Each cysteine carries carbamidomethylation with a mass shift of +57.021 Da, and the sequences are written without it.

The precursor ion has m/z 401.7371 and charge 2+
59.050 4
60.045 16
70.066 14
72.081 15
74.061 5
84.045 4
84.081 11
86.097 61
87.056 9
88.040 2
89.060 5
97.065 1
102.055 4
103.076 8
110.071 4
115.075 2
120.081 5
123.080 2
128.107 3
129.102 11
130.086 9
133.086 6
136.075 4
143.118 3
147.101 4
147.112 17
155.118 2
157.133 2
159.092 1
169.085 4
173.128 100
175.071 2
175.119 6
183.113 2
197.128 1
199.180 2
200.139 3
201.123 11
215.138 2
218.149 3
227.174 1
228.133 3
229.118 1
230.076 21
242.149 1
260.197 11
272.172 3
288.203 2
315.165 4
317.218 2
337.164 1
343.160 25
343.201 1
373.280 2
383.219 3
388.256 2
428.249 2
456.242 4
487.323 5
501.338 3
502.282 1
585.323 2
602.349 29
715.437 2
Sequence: SLDNLIK
Match probability: 0.99
Other possibilities: none close
Formula: C35H63N9O12 | Calculated mass: 801.4596 Da | Precursor error: +0.0 ppm | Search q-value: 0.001 | Protein's organism: Mus musculus | Observed mass: 801.460 Da | Order taken from the database: none
Peak annotations:
- 147.112: y1
- 260.197: y2
- 373.280: y3
- 487.323: y4
- 602.349: y5
- 715.437: y6
- 201.123: b2
- 129.102: y1-H2O
- 130.086: y1-NH3
- 585.323: y5-NH3
- 183.113: b2-H2O
- 60.045: a1
- 173.128: a2
- 199.180: int. LI-CO
- 200.139: int. NL-CO
- 227.174: int. LI
- 228.133: int. NL
- 229.118: int. LD
- 230.076: int. DN
- 343.160: int. LDN
- 456.242: int. LDNL
- 84.081: imm K-NH3
- 86.097: imm L/I
- 87.056: imm N
- 88.040: imm D

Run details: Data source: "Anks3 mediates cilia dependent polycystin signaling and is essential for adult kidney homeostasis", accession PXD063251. Source species: Mus musculus. Sample conditions: strain: Pkd1 flox/flox; Pax8rtTA; TetOCre; material: primary kidney cell culture; extract: anti-Anks3 immunoprecipitate, 75 kDa gel band. Digestion: trypsin. Spectra from Q Exactive Plus.